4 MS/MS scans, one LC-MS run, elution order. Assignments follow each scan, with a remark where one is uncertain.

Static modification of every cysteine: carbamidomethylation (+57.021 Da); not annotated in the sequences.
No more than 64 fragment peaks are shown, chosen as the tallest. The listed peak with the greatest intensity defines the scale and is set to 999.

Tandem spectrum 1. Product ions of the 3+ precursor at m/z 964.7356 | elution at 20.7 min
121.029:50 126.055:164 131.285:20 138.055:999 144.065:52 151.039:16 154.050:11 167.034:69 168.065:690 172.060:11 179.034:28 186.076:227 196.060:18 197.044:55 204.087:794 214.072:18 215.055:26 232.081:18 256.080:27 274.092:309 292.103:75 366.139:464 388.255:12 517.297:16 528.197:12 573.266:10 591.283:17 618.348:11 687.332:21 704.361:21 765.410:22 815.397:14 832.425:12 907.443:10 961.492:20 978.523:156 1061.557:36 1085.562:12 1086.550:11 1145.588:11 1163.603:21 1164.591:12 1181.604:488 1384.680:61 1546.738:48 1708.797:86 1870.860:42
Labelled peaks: 138.055 oxonium HexNAc fragment | 144.065 oxonium HexNAc fragment | 168.065 oxonium HexNAc-2H2O | 186.076 oxonium HexNAc-H2O | 204.087 oxonium HexNAc | 274.092 oxonium NeuAc-H2O | 292.103 oxonium NeuAc | 366.139 oxonium HexHexNAc | 388.255 y3 | 517.297 y4 | 528.197 oxonium Hex2HexNAc | 573.266 b5-H2O | 591.283 b5 | 618.348 y5 | 687.332 b6-NH3 | 704.361 b6 | 765.410 y6 | 815.397 b7-NH3 | 832.425 b7 | 978.523 Y0 | 1181.604 Y1 | 1384.680 Y2 | 1546.738 Y3 | 1708.797 Y4 | 1870.860 Y5
Sequences that fit:
* VN[Glycan:HexNAc4Hex5NeuAc1]FTEIQK	0.90
PTMs: an N-glycan of composition HexNAc4Hex5NeuAc1 on N2 | Precursor mass error: -3.5 ppm | Protein: Alpha-fetoprotein (AFP, P02771) | Measured neutral mass: 2891.185 Da

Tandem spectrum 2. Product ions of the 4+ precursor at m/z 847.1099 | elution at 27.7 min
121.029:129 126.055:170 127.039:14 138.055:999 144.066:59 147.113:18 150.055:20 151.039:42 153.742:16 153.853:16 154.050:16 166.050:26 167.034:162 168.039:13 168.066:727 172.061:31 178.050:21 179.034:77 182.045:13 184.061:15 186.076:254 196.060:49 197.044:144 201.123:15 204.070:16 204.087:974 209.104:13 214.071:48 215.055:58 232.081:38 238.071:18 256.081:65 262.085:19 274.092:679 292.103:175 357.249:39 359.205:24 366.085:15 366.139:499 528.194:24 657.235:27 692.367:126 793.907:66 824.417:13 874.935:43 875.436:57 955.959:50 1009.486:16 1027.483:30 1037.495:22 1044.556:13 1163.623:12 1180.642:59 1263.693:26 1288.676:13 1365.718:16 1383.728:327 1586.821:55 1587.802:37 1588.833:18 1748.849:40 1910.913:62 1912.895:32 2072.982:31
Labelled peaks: 138.055 oxonium HexNAc fragment | 144.066 oxonium HexNAc fragment | 147.113 y1 | 168.066 oxonium HexNAc-2H2O | 186.076 oxonium HexNAc-H2O | 204.087 oxonium HexNAc | 209.104 b2 | 274.092 oxonium NeuAc-H2O | 292.103 oxonium NeuAc | 357.249 y3 | 366.139 oxonium HexHexNAc | 528.194 oxonium Hex2HexNAc | 657.235 oxonium HexHexNAcNeuAc | 692.367 Y1 2+ | 793.907 Y2 2+ | 824.417 b7 | 874.935 Y3 2+ | 875.436 Y3 2+ isotope | 955.959 Y4 2+ | 1180.642 Y0 | 1383.728 Y1 | 1586.821 Y2 | 1748.849 Y3 | 1910.913 Y4 | 2072.982 Y5
Sequences that fit:
* HAN[Glycan:HexNAc4Hex5NeuAc2]WTLTPLK	0.90
PTMs: an N-glycan of composition HexNAc4Hex5NeuAc2 on N3 | Precursor mass error: -0.6 ppm | Protein: Serum paraoxonase/arylesterase 1 (PON1, P27169) | Measured neutral mass: 3384.410 Da

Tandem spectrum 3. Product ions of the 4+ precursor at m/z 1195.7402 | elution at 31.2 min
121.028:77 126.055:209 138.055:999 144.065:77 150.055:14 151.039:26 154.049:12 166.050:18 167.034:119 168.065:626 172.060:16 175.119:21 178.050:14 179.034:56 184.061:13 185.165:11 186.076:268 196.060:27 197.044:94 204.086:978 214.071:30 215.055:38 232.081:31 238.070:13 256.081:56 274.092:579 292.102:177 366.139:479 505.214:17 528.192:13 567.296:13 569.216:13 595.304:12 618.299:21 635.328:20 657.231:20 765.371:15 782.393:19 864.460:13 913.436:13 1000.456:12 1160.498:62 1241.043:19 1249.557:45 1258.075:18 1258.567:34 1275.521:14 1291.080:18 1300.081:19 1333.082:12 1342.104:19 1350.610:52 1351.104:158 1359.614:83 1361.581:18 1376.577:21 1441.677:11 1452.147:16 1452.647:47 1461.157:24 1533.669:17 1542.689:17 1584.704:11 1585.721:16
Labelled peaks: 138.055 oxonium HexNAc fragment | 144.065 oxonium HexNAc fragment | 168.065 oxonium HexNAc-2H2O | 175.119 y1 | 186.076 oxonium HexNAc-H2O | 204.086 oxonium HexNAc | 366.139 oxonium HexHexNAc | 505.214 b4-NH3 | 528.192 oxonium Hex2HexNAc | 595.304 y4 | 618.299 b5-NH3 | 635.328 b5 | 765.371 b6-NH3 | 782.393 b6 | 913.436 y7 | 1000.456 y8 | 1160.498 y9 | 1258.075 Y0 2+ | 1258.567 Y0 2+ isotope | 1275.521 y10 | 1359.614 Y1 2+ | 1376.577 y11 | 1461.157 Y2 2+ | 1584.704 b14-H2O
Sequences that fit:
* QQQHLFGSNVTDCSGNFCLFR plus an N-glycan near 2264 Da; its composition is open, taking the precursor as the M+1 isotope peak	0.90
Measured neutral mass: 4778.932 Da

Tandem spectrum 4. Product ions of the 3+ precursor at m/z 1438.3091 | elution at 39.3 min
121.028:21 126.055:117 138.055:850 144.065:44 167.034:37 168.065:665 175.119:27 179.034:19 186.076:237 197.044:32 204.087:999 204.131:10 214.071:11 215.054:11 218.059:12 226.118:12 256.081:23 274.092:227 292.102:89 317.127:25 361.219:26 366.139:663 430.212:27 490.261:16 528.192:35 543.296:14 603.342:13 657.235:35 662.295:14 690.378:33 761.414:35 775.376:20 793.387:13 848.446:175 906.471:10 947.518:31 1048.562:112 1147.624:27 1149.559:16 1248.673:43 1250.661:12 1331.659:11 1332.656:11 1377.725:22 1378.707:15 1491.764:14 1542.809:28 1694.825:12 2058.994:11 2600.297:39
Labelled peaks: -
Sequences that fit: unassigned
Measured neutral mass: 4311.905 Da

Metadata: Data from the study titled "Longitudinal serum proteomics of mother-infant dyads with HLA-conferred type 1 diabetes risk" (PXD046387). Species sampled: Homo sapiens. The digest was prepared with trypsin. Setup: Q Exactive HF, HCD.